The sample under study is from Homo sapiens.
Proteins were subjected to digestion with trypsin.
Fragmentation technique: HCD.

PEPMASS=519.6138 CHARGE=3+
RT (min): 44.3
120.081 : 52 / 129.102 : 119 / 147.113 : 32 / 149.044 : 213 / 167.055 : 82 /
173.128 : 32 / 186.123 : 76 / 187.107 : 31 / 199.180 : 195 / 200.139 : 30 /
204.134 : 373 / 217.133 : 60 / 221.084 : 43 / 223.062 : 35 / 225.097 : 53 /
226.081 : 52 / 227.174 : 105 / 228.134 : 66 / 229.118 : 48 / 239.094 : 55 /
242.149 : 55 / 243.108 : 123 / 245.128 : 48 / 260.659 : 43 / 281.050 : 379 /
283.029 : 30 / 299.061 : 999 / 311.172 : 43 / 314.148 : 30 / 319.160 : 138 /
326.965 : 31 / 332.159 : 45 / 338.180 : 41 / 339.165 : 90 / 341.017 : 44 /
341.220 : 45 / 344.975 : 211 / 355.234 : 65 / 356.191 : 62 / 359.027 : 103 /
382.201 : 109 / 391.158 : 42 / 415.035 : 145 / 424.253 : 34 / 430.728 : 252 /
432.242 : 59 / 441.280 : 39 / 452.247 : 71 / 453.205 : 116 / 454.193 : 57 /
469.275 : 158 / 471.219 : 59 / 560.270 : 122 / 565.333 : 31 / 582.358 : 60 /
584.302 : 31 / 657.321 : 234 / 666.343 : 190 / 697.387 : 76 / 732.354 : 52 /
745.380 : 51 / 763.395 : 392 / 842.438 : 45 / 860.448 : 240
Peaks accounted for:
y1 +K 147.113
y2 +G 204.134
y3 +D 319.160
y4 +I 432.242
y6 +FS 666.343
y7 +P 763.395
y7²⁺ 382.201
y8 +P 860.448
y8²⁺ 430.728
b2 +IL 227.174
b3 +Q 355.234
b4 +N 469.275
b5 +L 582.358
b6 +D 697.387
y1-H2O 129.102
y2-H2O 186.123
y2-NH3 187.107
y7-H2O 745.380
y8-H2O 842.438
y12-NH3²⁺ 657.321
b4-NH3 452.247
b5-NH3 565.333
a2 199.180
a4 441.280
int. NL-CO 200.139
int. PF-CO 217.133
int. NL 228.134
int. LD 229.118
int. LQ 242.149
int. QN 243.108
int. PF 245.128
int. PFS-H2O 314.148
int. PFS 332.159
int. LQN 356.191
int. QNLD 471.219
int. PFSID 560.270
imm F 120.081
Peptide: ILQNLDPPFSIDGK
Reliability: 99%
Modifications: none
Molecular formula: C71H113N17O22
Precursor error: -3.2 ppm
Explained intensity: 56%
Species: Homo sapiens